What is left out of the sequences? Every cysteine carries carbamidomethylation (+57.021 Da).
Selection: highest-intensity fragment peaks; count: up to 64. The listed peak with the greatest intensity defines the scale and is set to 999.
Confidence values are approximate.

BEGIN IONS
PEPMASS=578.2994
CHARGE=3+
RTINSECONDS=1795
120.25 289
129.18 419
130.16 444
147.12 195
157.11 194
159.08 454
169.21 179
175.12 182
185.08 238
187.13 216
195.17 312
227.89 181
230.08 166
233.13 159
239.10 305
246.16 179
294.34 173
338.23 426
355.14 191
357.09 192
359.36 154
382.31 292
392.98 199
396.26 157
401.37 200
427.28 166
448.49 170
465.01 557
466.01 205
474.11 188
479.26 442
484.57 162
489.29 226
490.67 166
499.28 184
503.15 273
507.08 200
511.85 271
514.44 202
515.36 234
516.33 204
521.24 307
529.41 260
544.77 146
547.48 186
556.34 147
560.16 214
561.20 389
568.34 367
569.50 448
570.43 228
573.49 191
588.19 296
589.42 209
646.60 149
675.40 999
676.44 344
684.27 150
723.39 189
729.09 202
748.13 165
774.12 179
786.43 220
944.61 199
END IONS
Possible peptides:
  THKFWETQPVGQFK, 0.99
Theoretical neutral mass: 1731.8733 Da
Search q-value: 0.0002
Source protein: Glycylpeptide N-tetradecanoyltransferase 1 (NMT1, Q9LTR9)
Measured neutral mass: 1731.876 Da
Assignments:
129.18  y1-H2O
147.12  y1
159.08  immonium W
239.10  b2
294.34  y2
338.23  y6++
479.26  y4
514.44  b4
569.50  b9-H2O++
675.40  y6
676.44  y6 M+1
748.13  y12++

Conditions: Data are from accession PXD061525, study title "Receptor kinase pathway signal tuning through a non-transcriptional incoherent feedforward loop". The sample was taken from Arabidopsis thaliana. Recorded for this sample: treatment: mock; material: seedlings; time: 2 h treatment; extract: anti-GFP immunoprecipitate, MAKR5 gel band 60-100 kDa. Protein cleavage by trypsin. Analysis was carried out on Orbitrap Fusion. Low-resolution MS/MS; allow 0.5 m/z on fragment masses.